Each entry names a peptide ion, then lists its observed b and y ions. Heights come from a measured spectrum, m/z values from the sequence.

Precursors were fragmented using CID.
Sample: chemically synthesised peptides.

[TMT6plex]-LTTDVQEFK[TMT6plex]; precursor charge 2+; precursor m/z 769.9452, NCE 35
343.254	200	b1
376.276	180	y1
444.302	110	b2
523.344	430	y2
545.350	70	b3
652.387	150	y3
660.377	999	b4
759.445	160	b5
780.445	160	y4
879.514	869	y5
887.504	170	b6
994.541	150	y6
1016.546	340	b7
1095.588	230	y7
1163.615	160	b8
1196.636	450	y8

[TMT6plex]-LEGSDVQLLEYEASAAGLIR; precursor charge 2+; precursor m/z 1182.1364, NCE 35
343.254	40	b1
458.309	30	y4
472.297	230	b2
529.346	110	y5
600.383	50	y6
616.350	80	b4
687.415	80	y7
731.377	999	b5
758.452	310	y8
830.446	220	b6
887.495	130	y9
958.504	480	b7
1011.013	20	y19²⁺
1050.558	380	y10
1071.588	390	b8
1184.672	80	b9
1292.684	340	y12
1313.715	370	b10
1405.769	250	y13
1476.778	110	b11
1533.827	240	y14
1605.821	230	b12
1632.896	779	y15
1676.858	100	b13
1747.922	100	y16
1763.890	50	b14
1834.927	80	b15
1891.976	310	y18
1905.964	40	b16
1962.986	20	b17

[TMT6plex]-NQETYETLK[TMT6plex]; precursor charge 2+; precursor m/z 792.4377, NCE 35
344.213	270	b1
376.276	812	y1
472.272	270	b2
489.360	375	y2
590.407	728	y3
601.314	728	b3
702.362	416	b4
719.450	541	y4
865.425	354	b5
882.513	500	y5
983.561	999	y6
994.468	874	b6
1095.516	500	b7
1112.604	458	y7
1208.600	354	b8
1240.662	291	y8

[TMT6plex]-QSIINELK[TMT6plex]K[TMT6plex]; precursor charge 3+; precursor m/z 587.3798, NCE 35
188.642	10	y1²⁺
358.229	220	b1
367.270	80	y2²⁺
376.276	250	y1
423.812	689	y3²⁺
445.261	110	b2
488.334	140	y4²⁺
545.355	130	y5²⁺
558.345	210	b3
601.897	260	y6²⁺
658.439	150	y7²⁺
671.429	130	b4
692.932	240	b8²⁺
701.955	999	y8²⁺
733.534	100	y2
785.472	110	b5
846.618	40	y3
914.514	210	b6
975.660	20	y4
1027.599	50	b7
1089.703	40	y5
1202.787	10	y6

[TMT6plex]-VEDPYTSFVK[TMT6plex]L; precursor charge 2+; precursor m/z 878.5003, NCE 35
329.239	60	b1
458.281	130	b2
489.360	90	y2
573.308	989	b3
588.428	50	y3
735.497	40	y4
812.953	180	b10²⁺
822.529	150	y5
833.424	30	b5
923.576	50	y6
934.472	20	b6
1021.504	20	b7
1086.640	10	y7
1168.572	30	b8
1183.692	999	y8
1267.641	60	b9
1298.719	80	y9
1427.762	70	y10

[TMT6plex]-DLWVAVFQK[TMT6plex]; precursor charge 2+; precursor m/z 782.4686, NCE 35
345.197	460	b1
375.739	40	y4²⁺
376.276	390	y1
411.258	10	y5²⁺
458.281	450	b2
504.334	320	y2
610.374	60	y8²⁺
644.361	709	b3
651.403	809	y3
743.429	859	b4
750.471	759	y4
814.466	599	b5
821.508	999	y5
913.534	599	b6
920.577	659	y6
1060.603	140	b7
1106.656	569	y7
1188.661	230	b8
1219.740	270	y8

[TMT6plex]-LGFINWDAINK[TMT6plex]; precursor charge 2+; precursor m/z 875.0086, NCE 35
343.254	120	b1
376.276	190	y1
400.276	120	b2
490.319	240	y2
547.344	360	b3
603.403	130	y3
660.428	250	b4
674.440	999	y4
675.374	200	y9²⁺
774.471	280	b5
789.467	260	y5
960.550	150	b6
975.546	210	y6
1075.577	879	b7
1089.589	370	y7
1146.615	160	b8
1202.673	190	y8
1259.699	210	b9
1349.741	60	y9
1373.741	120	b10
1406.763	250	y10

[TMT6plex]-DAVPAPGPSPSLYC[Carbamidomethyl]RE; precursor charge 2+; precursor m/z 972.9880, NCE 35
345.197	210	b1
416.234	290	b2
515.303	509	b3
612.355	60	b4
627.255	20	y4
631.795	70	y11²⁺
683.393	180	b5
715.840	10	y13²⁺
740.340	10	y5
765.375	10	y14²⁺
800.893	10	y15²⁺
837.467	20	b7
899.461	70	b15²⁺
924.424	70	y7
1011.456	10	y8
1021.552	30	b9
1108.509	40	y9
1165.531	40	y10
1262.583	400	y11
1318.720	20	b12
1333.620	40	y12
1430.673	999	y13
1481.784	20	b13
1529.742	60	y14
1600.779	110	y15

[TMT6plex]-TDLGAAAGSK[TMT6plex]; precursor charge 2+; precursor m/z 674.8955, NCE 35
331.218	110	b1
376.276	160	y1
446.245	999	b2
463.308	70	y2
520.329	370	y3
559.329	260	b3
591.366	370	y4
616.350	240	b4
662.403	340	y5
687.387	250	b5
733.441	160	y6
758.425	330	b6
790.462	490	y7
829.462	290	b7
886.483	80	b8
903.546	829	y8
973.515	80	b9
1018.573	190	y9

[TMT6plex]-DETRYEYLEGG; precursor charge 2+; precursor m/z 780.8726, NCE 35
345.197	100	b1
447.730	20	b5²⁺
474.240	90	b2
512.251	190	b6²⁺
575.287	20	b3
593.783	200	b7²⁺
650.325	280	b8²⁺
714.846	999	b9²⁺
731.389	30	b4
743.357	180	b10²⁺
986.458	20	y8
1023.494	40	b6
1087.505	140	y9
1186.558	40	b7
1216.548	90	y10
1299.642	40	b8

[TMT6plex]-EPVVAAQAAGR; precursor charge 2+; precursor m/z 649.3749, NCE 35
359.213	410	b1
374.215	20	y4
456.266	30	b2
502.273	10	y5
555.334	90	b3
573.310	50	y6
644.347	20	y7
654.402	90	b4
725.440	100	b5
743.416	90	y8
796.477	60	b6
842.484	30	y9
924.535	50	b7
939.537	999	y10
995.572	40	b8
1066.609	20	b9
1123.631	30	b10

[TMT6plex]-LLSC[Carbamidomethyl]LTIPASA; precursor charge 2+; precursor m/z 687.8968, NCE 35
343.254	10	b1
345.177	709	y4
458.261	20	y5
816.485	10	b5
917.533	30	b6
1030.617	999	b7
1032.539	310	y10